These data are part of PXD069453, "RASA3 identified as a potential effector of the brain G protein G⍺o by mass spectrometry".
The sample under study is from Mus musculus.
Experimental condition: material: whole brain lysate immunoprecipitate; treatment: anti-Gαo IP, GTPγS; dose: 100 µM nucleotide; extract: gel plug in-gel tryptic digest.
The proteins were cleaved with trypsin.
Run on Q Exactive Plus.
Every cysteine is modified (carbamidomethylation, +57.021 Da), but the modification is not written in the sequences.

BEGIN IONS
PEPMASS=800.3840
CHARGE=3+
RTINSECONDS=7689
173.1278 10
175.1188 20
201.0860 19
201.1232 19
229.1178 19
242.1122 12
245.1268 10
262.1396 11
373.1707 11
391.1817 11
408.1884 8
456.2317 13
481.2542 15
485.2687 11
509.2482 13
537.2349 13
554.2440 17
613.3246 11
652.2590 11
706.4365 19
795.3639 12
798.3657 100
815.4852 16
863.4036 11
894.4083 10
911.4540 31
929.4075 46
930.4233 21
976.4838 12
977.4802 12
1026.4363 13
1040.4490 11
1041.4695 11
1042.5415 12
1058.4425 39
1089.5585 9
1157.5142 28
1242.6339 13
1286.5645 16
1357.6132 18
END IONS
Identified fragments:
mz,ion
262.1396,y2 +DK
391.1817,y3 +E
554.2440,y4 +Y
798.3657,y6 +PF
929.4075,y7 +M
1058.4425,y8 +E
1157.5142,y9 +V
1286.5645,y10 +E
1357.6132,y11 +A
485.2687,b4
613.3246,b6 +GA
1042.5415,b11
1242.6339,b13 +AE
373.1707,y3-H2O
1040.4490,y8-H2O
911.4540,b10-H2O
456.2317,b10-H2O²⁺
201.0860,internal AE
201.1232,internal EV-CO
229.1178,internal EV
245.1268,internal PF
408.1884,internal PFY
537.2349,internal PFYE
652.2590,internal PFYED
Best hit: NKLEGAGSATIAEVEMPFYEDK, confident, 99%
Molecular formula: C105H163N25O37S
Theoretical neutral mass: 2398.1362 Da
Error: -2.5 ppm
Share of listed intensity explained: 70%
Measured neutral mass: 2398.130 Da